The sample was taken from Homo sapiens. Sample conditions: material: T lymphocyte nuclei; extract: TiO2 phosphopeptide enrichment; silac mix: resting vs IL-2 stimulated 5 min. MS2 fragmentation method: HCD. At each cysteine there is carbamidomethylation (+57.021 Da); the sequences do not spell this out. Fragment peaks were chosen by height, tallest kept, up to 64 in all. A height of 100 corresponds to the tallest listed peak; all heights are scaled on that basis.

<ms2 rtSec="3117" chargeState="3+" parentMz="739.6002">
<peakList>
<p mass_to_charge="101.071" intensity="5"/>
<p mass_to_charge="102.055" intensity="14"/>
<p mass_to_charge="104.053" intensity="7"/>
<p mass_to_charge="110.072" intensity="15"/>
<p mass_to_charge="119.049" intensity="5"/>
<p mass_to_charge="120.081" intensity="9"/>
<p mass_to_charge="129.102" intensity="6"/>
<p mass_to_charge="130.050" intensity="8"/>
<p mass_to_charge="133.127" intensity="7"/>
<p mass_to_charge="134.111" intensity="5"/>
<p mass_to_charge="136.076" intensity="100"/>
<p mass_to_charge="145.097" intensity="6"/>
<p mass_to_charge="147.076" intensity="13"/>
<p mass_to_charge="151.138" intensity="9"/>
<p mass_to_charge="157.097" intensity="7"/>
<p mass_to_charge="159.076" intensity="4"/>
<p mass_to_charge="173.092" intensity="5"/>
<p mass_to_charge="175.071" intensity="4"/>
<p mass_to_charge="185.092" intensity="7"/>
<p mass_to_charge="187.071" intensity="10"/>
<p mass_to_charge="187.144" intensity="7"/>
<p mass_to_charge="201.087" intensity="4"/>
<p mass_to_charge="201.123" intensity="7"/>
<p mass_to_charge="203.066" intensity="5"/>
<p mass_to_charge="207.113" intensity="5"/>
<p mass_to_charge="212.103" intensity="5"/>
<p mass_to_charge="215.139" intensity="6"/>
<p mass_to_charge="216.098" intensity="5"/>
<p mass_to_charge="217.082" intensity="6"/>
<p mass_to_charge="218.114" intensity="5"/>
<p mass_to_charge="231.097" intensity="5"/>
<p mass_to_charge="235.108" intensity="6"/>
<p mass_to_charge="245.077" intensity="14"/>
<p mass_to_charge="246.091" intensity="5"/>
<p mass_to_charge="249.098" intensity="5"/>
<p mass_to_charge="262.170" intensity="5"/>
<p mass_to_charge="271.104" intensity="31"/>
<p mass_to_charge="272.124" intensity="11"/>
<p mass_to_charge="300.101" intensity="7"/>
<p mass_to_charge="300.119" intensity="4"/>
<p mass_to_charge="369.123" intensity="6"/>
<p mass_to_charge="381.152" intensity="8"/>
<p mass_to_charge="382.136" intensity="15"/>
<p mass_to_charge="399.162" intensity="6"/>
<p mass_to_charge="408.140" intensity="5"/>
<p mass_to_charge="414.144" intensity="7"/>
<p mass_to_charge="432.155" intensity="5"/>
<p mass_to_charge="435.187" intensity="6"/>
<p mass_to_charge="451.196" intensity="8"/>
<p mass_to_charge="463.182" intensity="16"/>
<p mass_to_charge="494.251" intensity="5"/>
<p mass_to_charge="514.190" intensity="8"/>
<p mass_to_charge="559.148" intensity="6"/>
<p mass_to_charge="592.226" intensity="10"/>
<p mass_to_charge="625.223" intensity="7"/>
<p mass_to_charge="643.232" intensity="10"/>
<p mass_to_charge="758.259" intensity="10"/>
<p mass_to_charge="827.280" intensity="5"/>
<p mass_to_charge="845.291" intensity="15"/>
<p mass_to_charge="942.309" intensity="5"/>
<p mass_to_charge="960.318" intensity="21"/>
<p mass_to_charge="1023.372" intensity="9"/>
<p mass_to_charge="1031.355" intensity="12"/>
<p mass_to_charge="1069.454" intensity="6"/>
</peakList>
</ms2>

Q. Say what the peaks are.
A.
ion	m/z
imm Q	101.071
a1+	102.055
imm M	104.053
imm H	110.072
imm Y	136.076
int PS-CO	157.097
a2+	159.076
int DS-CO	175.071
int PS	185.092
b2+	187.071
int DS	203.066
int YA-CO	207.113
int NP	212.103
int DE-CO	217.082
int YA	235.108
int DE	245.077
int MN	246.091
y2+	271.104
b3-H2O+	300.101
y3-H2O+	381.152
y3-NH3+	382.136
y3+	399.162
int YDE	408.140
b4-H2O+	414.144
b4+	432.155
int PSYD	463.182
y4+	514.190
int PSYDE	592.226
y5-H2O+	625.223
y5+	643.232
y6+	758.259
y7-H2O+	827.280
y7+	845.291
y8-H2O+	942.309
y8+	960.318
b9+	1023.372
y9+	1031.355

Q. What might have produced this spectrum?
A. EGMNPSYDEYADSDEDQHD - very strong

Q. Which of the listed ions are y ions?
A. y2, y3, y4, y5, y6, y7, y8 and y9.

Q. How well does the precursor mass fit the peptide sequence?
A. theoretical_mz=739.5993; error=+1.2 ppm.

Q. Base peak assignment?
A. m/z 136.076 is imm Y: the immonium ion of tyrosine.